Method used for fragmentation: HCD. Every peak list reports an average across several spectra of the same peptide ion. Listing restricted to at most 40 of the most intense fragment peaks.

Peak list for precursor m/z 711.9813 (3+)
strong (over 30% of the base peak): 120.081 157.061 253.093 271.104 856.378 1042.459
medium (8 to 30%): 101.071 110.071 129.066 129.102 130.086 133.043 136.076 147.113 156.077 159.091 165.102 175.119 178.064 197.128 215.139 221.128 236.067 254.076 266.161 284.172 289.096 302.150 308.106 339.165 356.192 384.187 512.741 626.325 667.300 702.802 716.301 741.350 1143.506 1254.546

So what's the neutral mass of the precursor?
Subtract 1.00728 from the m/z and multiply the result by 3: 2132.922 Da.

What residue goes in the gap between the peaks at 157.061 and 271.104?
Gap: 114.043 | Match: asparagine (N) | Residue mass: 114.043

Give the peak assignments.
147.113 y1 +K, 284.172 y2 +H, 626.325 y5 +ENV, 741.350 y6 +D, 856.378 y7 +D, 1042.459 y8 +W, 1143.506 y9 +T, 716.301 y11^2 +C[+57.0215]Q, 157.061 b1 +[+27.9949]-Q, 271.104 b2 +N, 384.187 b3 +L, 129.102 y1-H2O, 130.086 y1-NH3, 266.161 y2-H2O, 1254.546 y10-NH3, 253.093 b2-H2O, 254.076 b2-NH3, 129.066 a1, 356.192 a3, 289.096 internal C[+57.0215]Q, 308.106 internal FC[+57.0215], 101.071 immonium Q, 110.071 immonium H, 120.081 immonium F, 133.043 immonium C(cam), 159.091 immonium W

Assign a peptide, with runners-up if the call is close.
[+27.9949]-QNLATFC[+57.0215]QTWDDENVHK, probability 0.99

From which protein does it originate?
Glutamate decarboxylase alpha (gadA, P69908), residues 58 to 74 (not unique: other genes encoding it, 1).

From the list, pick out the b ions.
b1, b2 and b3.

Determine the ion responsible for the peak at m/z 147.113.
The peak at m/z 147.113 is y1: the last residue (K), charge 1+.